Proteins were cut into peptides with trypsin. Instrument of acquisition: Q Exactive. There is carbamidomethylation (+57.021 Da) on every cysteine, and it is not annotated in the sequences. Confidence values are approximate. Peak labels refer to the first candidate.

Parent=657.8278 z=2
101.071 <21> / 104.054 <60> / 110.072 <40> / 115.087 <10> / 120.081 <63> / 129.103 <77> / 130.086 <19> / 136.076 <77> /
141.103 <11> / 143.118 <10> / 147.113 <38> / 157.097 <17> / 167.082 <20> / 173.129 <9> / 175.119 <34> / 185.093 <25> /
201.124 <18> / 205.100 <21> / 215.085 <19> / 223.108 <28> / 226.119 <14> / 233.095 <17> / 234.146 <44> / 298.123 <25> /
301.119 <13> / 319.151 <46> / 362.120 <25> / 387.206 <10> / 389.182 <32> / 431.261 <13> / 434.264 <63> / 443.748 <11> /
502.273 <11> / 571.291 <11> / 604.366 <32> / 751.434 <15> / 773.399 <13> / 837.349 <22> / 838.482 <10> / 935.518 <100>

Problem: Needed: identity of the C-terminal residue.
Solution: It is lysine (K).

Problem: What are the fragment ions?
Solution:
mz,ion
935.52,y(9)
129.10,y(1)-H2O
434.26,y(4)
120.08,immonium F
104.05,immonium M
234.15,y(2)
147.11,y(1)
604.37,y(6)
389.18,int. PSFG
362.12,b(3)-H2O
185.09,int. PS
205.10,a(2)
167.08,int. PS-H2O
215.09,b(2)-H2O
130.09,y(1)-NH3
201.12,int. IS
157.10,int. PS-CO
233.10,b(2)
751.43,y(7)
838.48,y(8)
173.13,int. IS-CO

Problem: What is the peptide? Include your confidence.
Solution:
1. MTM[Oxidation]PSFGISLSK [99%]